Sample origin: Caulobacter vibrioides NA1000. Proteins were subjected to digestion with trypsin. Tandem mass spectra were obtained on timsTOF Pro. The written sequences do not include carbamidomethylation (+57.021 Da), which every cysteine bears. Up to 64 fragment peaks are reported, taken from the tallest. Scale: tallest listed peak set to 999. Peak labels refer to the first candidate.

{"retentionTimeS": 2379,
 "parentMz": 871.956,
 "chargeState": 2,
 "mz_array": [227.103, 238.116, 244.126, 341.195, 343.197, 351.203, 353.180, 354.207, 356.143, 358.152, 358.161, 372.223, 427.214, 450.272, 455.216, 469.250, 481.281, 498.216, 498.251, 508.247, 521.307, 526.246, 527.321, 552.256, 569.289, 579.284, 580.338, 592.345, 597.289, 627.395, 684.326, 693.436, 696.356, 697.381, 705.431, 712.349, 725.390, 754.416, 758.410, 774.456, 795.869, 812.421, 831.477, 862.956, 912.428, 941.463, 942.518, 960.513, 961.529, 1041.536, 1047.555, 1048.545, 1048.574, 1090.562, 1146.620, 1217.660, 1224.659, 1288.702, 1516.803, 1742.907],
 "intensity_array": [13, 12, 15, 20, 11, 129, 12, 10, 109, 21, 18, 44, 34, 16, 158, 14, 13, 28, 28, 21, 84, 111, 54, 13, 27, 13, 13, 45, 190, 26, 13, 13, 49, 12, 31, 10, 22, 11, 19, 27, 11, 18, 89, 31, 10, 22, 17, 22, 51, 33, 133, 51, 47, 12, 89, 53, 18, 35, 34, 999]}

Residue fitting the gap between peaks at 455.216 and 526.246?
They sit 71.030 apart, and that matches alanine (A) (residue mass 71.037).

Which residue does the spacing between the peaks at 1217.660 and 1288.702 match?
The residue mass of alanine (A) is 71.037, which matches the gap of 71.042.

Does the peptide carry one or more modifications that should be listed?
Nope.

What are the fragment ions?
y4 at 372.22 | y6 +VR at 627.40 | y7 +F at 774.46 | y8 +G at 831.48 | y9 +E at 960.51 | y10 +S at 1047.56 | y11 +V at 1146.62 | y12 +A at 1217.66 | y13 +A at 1288.70 | y15 +EV at 1516.80 | b2 +PE at 227.10 | b3 +E at 356.14 | b4 +V at 455.22 | b5 +A at 526.25 | b6 +A at 597.29 | b7 +V at 696.36 | b9 +SE at 912.43 | y9-H2O at 942.52 | b5-H2O at 508.25 | b6-H2O at 579.28 | a4 at 427.21 | a5 at 498.25 | a6 at 569.29 | parent-H2O²⁺ at 862.96 | parent at 1742.91 | internal-EEV at 358.16

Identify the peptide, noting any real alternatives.
PEEVAAVSEGFVRPGAK (confidence 99%)

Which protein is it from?
33 kDa chaperonin (hslO, B8GYL6), residues 104 to 120.

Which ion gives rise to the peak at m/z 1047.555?
You are looking at y10 at m/z 1047.555, which corresponds to the last 10 residues (SEGFVRPGAK), charge 1+.

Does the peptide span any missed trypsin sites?
Zero.